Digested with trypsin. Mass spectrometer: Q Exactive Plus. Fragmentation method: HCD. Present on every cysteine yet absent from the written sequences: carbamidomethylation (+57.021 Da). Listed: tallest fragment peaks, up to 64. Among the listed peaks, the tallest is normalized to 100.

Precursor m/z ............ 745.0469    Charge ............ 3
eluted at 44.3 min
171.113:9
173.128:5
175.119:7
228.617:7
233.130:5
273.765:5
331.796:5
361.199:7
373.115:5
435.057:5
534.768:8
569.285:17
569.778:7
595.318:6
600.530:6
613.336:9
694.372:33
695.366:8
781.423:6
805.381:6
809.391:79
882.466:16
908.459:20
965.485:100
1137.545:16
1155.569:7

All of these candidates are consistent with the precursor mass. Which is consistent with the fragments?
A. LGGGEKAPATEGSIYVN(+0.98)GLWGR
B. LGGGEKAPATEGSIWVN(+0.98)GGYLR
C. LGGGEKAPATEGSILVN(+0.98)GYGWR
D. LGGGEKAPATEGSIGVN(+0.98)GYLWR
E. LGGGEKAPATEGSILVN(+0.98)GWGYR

D
Counting the matched b and y ions gives 9 for A, 8 for B, 10 for C, 12 for D and 8 for E.

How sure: very high
Peak assignments: b2 at 171.113, y1 at 175.119, y2 at 361.199, b12(2+) at 534.768, b13-H2O(2+) at 569.285, b13-NH3(2+) at 569.778, b7-H2O at 595.318, b7 at 613.336, y5 at 694.372, b9 at 781.423, y6 at 809.391, b10 at 882.466, y7 at 908.459, y8 at 965.485, b13-H2O at 1137.545, b13 at 1155.569